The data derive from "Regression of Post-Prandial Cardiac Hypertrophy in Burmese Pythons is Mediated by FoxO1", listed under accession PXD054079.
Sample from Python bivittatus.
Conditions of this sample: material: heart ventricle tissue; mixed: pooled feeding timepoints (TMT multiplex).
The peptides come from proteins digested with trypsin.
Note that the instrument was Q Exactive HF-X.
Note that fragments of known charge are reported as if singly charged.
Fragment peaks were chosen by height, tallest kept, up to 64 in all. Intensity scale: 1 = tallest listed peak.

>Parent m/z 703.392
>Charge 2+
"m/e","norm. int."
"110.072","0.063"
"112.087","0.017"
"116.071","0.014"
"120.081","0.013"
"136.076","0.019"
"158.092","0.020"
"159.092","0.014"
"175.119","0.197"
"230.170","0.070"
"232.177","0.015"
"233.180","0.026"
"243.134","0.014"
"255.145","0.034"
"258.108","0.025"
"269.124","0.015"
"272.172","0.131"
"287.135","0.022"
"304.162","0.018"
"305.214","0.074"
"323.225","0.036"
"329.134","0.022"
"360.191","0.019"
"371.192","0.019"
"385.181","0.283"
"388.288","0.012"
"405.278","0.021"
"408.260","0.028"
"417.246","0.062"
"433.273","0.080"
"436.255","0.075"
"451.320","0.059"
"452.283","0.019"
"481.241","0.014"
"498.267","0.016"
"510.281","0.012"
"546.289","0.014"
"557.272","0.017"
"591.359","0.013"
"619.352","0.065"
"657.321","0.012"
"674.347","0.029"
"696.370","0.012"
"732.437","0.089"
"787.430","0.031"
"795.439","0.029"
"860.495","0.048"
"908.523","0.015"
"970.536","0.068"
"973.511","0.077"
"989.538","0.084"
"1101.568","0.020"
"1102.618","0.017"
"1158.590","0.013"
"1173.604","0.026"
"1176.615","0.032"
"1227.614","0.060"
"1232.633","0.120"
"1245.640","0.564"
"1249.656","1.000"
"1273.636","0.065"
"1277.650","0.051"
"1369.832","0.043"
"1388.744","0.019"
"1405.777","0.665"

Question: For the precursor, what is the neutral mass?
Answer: Evaluating 2 × (m/z − 1.00728) gives 1404.769 Da.

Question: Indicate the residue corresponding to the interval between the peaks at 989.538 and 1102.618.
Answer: A residue mass of 113.084, that of leucine or isoleucine (L/I), matches the observed gap of 113.080.

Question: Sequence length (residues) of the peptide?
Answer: 8 residues in total.

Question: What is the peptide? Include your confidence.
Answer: (tmtpro)-QWLQEIER (near certain, 99%)

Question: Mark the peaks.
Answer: 112.09: R-NH3 immonium, 158.09: y1-NH3, 159.09: W immonium, 175.12: y1, 287.14: y2-NH3, 304.16: y2, 305.21: tag ion, 405.28: a1, 417.25: y3, 433.27: b1, 546.29: y4, 591.36: a2, 619.35: b2, 657.32: y5-NH3, 674.35: y5, 732.44: b3, 787.43: y6, 860.50: b4, 973.51: y7, 989.54: b5, 1102.62: b6, 1405.78: prec

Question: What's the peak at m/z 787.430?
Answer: Peak at m/z 787.430, assigned y6: the last 6 residues (LQEIER), charge 1+.

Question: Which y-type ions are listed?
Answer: y1, y2, y3, y4, y5, y6 and y7.